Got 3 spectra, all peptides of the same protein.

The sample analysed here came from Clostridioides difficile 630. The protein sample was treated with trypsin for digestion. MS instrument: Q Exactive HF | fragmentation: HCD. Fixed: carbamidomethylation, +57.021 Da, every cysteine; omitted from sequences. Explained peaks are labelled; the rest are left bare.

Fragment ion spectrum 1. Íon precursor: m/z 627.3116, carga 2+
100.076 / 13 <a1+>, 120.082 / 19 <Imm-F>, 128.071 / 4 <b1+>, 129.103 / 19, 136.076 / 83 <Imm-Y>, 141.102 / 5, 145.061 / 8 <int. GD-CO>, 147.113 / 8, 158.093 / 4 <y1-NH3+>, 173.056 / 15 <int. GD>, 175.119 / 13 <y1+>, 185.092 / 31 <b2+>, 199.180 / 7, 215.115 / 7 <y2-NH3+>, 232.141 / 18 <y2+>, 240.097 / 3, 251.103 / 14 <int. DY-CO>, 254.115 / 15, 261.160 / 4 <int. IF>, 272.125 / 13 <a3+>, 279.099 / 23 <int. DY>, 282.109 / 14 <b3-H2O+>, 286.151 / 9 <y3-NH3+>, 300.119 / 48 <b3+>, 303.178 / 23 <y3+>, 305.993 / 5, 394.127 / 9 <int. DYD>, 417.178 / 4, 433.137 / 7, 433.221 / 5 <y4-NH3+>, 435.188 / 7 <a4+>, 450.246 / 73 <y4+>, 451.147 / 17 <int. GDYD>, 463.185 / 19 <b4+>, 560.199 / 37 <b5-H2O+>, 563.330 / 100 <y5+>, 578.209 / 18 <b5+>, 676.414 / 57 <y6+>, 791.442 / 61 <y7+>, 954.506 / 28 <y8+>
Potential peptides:
1. [Formyl]-VGDYDIIFAGR, probability 0.90

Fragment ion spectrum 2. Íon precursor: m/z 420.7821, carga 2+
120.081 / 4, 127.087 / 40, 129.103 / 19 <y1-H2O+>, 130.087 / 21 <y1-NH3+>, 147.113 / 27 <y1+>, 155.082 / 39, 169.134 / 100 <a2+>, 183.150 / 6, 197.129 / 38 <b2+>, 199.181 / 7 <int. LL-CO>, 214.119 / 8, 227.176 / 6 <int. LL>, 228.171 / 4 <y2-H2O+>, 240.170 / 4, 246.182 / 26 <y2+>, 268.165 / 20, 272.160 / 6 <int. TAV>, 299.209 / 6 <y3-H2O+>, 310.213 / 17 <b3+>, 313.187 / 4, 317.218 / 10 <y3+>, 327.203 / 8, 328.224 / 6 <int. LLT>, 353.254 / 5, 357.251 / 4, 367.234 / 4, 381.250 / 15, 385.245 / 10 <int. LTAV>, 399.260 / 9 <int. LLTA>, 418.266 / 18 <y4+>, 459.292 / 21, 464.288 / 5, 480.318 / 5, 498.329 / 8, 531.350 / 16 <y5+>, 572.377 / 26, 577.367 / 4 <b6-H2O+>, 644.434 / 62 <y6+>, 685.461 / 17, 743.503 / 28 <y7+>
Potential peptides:
1. PVLLTAVK, probability 0.99

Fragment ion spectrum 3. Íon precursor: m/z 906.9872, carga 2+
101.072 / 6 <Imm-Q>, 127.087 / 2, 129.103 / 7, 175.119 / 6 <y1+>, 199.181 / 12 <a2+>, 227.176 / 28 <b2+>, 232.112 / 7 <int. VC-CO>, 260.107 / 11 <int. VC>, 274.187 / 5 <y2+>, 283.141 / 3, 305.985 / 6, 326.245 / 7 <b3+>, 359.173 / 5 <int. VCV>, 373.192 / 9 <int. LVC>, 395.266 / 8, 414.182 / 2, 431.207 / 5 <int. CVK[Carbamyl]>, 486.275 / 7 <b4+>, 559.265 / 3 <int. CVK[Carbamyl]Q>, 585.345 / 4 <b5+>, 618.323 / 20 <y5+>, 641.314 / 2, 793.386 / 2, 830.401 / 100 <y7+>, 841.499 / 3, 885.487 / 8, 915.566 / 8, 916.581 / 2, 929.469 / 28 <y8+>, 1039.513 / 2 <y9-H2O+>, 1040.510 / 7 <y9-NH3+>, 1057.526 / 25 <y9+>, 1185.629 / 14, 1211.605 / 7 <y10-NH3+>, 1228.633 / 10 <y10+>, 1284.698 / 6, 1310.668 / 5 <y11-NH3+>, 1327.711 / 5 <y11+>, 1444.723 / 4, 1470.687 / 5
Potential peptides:
1. ILVCVK[Carbamyl]QVPDTNEVR, probability 0.90

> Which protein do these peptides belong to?
Electron transfer flavoprotein small subunit (etfB1, Q188I4).

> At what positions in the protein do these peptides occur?
ILVCVKQVPDTNEVR (3-17), VGDYDIIFAGR (109-119), PVLLTAVK (173-180).

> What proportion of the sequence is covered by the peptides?
The sequence coverage is 34 of 261 residues, equal to 13%.